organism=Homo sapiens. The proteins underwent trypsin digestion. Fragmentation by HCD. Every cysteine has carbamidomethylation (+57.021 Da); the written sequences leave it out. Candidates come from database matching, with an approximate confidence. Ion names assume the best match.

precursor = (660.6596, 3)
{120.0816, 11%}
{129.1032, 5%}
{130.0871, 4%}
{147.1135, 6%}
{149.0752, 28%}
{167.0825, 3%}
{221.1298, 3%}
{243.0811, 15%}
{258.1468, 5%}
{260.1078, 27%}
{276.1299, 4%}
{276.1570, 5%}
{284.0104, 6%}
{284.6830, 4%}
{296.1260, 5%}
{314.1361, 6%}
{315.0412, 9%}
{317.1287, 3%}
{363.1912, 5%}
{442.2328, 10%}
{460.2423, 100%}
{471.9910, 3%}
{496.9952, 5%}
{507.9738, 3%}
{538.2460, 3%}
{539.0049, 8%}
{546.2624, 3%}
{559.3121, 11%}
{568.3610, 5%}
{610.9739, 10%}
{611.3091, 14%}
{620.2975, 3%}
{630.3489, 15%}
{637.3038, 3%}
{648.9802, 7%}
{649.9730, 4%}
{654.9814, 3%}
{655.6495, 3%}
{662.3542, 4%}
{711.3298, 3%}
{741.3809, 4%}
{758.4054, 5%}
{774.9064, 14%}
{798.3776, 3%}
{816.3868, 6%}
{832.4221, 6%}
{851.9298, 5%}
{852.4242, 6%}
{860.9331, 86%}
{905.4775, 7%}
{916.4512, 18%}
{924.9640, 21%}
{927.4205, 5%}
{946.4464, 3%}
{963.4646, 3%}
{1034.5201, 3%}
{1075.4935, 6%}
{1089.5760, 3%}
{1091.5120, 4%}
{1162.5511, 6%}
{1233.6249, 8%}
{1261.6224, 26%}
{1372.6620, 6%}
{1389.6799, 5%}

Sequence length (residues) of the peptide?
18 residues.

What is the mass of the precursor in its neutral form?
1978.957 Da = 3 × (m/z − 1.00728).

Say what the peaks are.
y1+ 147.1135
y2+ 276.1570
y3+ 363.1912
y4+ 460.2423
y5+ 559.3121
y6+ 630.3489
y7+ 758.4054
y8+ 905.4775
y9+ 1034.5201
y14++ 774.9064
y15++ 832.4221
y16++ 860.9331
y17++ 924.9640
b2+ 260.1078
b3+ 317.1287
b9+ 946.4464
b10+ 1075.4935
b10++ 538.2460
b13++ 711.3298
y1-H2O+ 129.1032
y1-NH3+ 130.0871
y2-H2O+ 258.1468
y4-H2O+ 442.2328
y7-NH3+ 741.3809
y16-H2O++ 851.9298
y16-NH3++ 852.4242
y17-NH3++ 916.4512
b2-NH3+ 243.0811
precursor-NH3+++ 654.9814
internal-PSE-H2O 296.1260
internal-PSE 314.1361
imm(F) 120.0816

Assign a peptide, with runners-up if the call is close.
MQGDTSRGIEFQAVPSEK - almost certain

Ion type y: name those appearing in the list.
y1, y2, y3, y4, y5, y6, y7, y8, y9, y14, y15, y16 and y17.

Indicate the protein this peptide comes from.
Myosin light chain kinase 2, skeletal/cardiac muscle (MYLK2, Q9H1R3), residues 220 to 237.

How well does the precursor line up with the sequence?
Calculated m/z: 660.6546; error: +7.6 ppm.

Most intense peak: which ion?
m/z: 460.2423 | Ion: y4+ | Description: the last 4 residues (PSEK), charge 1+